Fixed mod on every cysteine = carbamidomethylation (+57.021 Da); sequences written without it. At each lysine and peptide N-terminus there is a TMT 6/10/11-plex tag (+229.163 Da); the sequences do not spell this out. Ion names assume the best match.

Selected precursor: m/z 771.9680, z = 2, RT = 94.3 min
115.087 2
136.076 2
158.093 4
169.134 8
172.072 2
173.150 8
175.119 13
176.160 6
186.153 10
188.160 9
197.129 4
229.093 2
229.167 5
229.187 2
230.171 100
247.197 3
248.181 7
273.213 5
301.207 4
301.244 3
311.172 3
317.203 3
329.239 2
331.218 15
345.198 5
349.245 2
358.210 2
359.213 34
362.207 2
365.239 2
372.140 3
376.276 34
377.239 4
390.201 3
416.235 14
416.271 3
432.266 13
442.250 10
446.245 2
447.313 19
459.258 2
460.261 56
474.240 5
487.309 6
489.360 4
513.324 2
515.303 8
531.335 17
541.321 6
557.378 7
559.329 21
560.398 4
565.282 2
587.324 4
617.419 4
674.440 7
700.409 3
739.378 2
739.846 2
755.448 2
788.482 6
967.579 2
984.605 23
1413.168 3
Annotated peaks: y1 +K 376.28 | y2 +A 447.31 | y3 +L 560.40 | y4 +G 617.42 | y5 +G 674.44 | y6 +N 788.48 | y8 +PV 984.61 | b1 +E 359.21 | b2 +T 460.26 | b3 +V 559.33 | b5 +PV 755.45 | y8-NH3 967.58 | b2-H2O 442.25 | b3-H2O 541.32 | a1 331.22 | a2 432.27 | a3 531.34 | internal VP-CO 169.13 | internal NG 172.07 | internal VP 197.13 | internal NGG 229.09 | internal PVN 311.17 | cleaved tag 230.17
Proposed peptides:
* ETVPVNGGLAK (99%)
Chemical formula: C63[13C]8H121N15[15N]2O20
Intensity explained: 68%
Bonds covered: 9 of 10
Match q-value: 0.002
Observed mass: 1541.921 Da
Specificity: one end was not made by the enzyme

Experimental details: The sample under study is from Emiliania huxleyi. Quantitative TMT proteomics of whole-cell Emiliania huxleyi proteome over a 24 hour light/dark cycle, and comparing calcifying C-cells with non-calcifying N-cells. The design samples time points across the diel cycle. Protease for the digest: trypsin. Instrument used: Q Exactive HF. Fragmentation used: HCD.